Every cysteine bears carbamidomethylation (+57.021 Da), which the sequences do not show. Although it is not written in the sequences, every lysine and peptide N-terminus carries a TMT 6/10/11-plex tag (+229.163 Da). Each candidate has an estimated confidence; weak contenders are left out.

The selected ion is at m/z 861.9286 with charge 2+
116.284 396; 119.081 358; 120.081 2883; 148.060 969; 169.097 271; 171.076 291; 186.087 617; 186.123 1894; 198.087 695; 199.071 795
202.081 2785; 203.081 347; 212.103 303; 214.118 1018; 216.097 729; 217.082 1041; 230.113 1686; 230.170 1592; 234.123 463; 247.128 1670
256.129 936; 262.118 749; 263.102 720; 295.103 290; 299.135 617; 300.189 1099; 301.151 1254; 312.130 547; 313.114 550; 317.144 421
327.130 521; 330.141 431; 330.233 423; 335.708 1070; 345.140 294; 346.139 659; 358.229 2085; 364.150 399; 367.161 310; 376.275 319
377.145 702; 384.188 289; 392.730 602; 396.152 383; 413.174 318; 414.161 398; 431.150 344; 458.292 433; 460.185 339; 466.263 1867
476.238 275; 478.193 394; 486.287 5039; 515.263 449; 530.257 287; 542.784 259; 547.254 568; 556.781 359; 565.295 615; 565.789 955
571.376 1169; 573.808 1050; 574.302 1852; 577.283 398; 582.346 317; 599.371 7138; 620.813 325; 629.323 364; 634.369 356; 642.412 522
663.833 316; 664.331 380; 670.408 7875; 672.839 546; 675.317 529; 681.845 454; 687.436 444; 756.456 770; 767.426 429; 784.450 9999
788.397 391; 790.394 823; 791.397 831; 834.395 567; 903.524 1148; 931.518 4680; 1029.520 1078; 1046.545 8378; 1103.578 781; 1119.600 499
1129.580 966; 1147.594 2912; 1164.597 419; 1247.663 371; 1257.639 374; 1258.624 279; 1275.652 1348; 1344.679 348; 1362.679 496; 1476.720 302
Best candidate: QQLANFDTQSNVE (firm)
Modifications: only the fixed ones
Elemental formula: C70[13C]4H116N19[15N]O27
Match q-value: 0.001
Stretches of unproven order: none
Ion assignments: 148.060 -> y1+, 247.128 -> y2+, 358.229 -> b1+, 486.287 -> b2+, 599.371 -> b3+, 670.408 -> b4+, 784.450 -> b5+, 931.518 -> b6+, 1046.545 -> b7+, 1147.594 -> b8+, 1275.652 -> b9+, 1362.679 -> b10+, 1476.720 -> b11+, 582.346 -> b3-NH3+, 767.426 -> b5-NH3+, 1029.520 -> b7-NH3+, 1129.580 -> b8-H2O+, 1257.639 -> b9-H2O+, 1258.624 -> b9-NH3+, 1344.679 -> b10-H2O+, 330.233 -> a1+, 458.292 -> a2+, 571.376 -> a3+, 642.412 -> a4+, 756.456 -> a5+, 903.524 -> a6+, 1119.600 -> a8+, 1247.663 -> a9+, 186.087 -> AN internal, 186.123 -> NV-CO internal, 198.087 -> QS-H2O internal, 199.071 -> DT-H2O internal, 202.081 -> SN internal, 212.103 -> TQ-H2O internal, 214.118 -> NV internal, 216.097 -> QS internal, 217.082 -> DT internal, 230.113 -> TQ internal, 234.123 -> NF-CO internal, 262.118 -> NF internal, 263.102 -> FD internal, 299.135 -> TQS-H2O internal, 301.151 -> SNV internal, 312.130 -> QSN-H2O internal, 317.144 -> TQS internal, 327.130 -> DTQ-H2O internal, 330.141 -> QSN internal, 345.140 -> DTQ internal, 346.139 -> FDT-H2O internal, 364.150 -> FDT internal, 377.145 -> NFD internal, 478.193 -> NFDT internal, 120.081 -> imm. F, 230.170 -> intact tag

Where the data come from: The specimen is from Chryseobacterium sp. P567. Experimental condition: strain: WX1; material: cells; time: 24 h; medium: doxycycline degradation medium. The digest was prepared with trypsin. Note that the data were acquired on Orbitrap Exploris 480 with HCD fragmentation.